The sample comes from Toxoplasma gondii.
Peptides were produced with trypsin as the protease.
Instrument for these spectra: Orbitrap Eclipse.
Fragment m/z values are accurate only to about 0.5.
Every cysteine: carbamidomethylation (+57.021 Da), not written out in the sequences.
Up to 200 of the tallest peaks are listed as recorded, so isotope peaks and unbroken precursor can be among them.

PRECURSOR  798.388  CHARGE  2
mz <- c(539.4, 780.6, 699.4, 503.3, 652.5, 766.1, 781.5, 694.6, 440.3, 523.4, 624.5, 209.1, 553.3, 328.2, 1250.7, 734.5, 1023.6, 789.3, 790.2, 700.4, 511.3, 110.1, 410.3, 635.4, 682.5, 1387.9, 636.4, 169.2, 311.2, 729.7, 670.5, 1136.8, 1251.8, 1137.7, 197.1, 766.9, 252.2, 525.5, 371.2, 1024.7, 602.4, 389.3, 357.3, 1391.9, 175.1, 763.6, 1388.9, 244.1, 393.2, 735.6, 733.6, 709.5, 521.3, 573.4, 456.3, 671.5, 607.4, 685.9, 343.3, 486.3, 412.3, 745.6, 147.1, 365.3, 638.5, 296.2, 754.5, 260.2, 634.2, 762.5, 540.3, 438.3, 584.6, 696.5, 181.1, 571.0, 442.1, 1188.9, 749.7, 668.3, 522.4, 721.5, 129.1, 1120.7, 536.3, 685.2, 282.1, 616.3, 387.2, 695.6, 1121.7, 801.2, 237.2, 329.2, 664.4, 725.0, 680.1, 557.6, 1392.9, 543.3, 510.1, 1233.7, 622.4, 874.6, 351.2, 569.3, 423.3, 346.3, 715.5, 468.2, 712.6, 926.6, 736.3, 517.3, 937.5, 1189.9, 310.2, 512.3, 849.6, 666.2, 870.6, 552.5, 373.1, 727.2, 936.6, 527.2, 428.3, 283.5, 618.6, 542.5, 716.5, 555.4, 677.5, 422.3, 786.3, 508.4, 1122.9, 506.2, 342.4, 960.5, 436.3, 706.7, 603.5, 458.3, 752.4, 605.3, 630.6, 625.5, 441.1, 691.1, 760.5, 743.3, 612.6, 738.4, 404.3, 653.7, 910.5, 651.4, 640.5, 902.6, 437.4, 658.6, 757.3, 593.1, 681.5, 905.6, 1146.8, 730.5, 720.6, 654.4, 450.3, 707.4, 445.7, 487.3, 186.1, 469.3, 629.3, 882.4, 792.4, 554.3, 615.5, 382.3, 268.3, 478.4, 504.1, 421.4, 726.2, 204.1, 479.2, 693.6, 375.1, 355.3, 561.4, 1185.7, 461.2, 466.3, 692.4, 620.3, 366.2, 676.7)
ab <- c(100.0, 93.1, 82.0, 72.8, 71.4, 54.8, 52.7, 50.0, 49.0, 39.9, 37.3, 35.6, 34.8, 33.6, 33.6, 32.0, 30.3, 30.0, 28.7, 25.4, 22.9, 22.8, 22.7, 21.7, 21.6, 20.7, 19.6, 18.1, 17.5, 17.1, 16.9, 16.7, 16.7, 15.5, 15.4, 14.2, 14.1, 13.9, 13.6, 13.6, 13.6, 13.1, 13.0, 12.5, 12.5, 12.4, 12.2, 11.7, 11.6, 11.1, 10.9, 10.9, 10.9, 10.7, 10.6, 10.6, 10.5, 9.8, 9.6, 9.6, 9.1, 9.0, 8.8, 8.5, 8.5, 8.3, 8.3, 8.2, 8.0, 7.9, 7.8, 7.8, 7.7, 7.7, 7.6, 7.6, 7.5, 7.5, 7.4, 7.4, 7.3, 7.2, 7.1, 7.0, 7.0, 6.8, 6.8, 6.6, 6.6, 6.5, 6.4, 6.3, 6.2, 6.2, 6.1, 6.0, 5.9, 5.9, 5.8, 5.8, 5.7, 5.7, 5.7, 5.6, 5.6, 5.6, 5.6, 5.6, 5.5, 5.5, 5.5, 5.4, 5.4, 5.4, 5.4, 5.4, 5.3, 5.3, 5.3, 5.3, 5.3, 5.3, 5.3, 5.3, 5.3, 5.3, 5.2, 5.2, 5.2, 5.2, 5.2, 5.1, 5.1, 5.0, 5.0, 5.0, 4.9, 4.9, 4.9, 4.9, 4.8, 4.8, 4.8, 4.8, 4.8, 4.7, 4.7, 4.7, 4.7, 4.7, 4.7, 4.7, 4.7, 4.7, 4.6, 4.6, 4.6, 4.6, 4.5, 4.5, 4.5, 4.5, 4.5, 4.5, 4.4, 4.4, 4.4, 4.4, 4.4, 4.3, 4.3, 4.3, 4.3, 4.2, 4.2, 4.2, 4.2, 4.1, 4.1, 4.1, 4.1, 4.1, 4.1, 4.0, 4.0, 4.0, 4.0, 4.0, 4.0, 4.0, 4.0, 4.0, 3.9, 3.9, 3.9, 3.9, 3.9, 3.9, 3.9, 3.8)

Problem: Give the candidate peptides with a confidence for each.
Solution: HAHNLSSNVGEFQR, probability 99%

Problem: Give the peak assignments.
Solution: 175.1: y1 | 181.1: a2 | 209.1: b2 | 328.2: b3-H2O | 346.3: b3 | 450.3: y3 | 555.4: b5-H2O | 573.4: b5 | 694.6: y12^2 | 789.3: prec-H2O^2 | 849.6: y7 | 936.6: y8 | 960.5: b9 | 1023.6: y9 | 1024.7: y9 M+1 | 1136.8: y10 | 1250.7: y11 | 1251.8: y11 M+1 | 1387.9: y12 | 1388.9: y12 M+1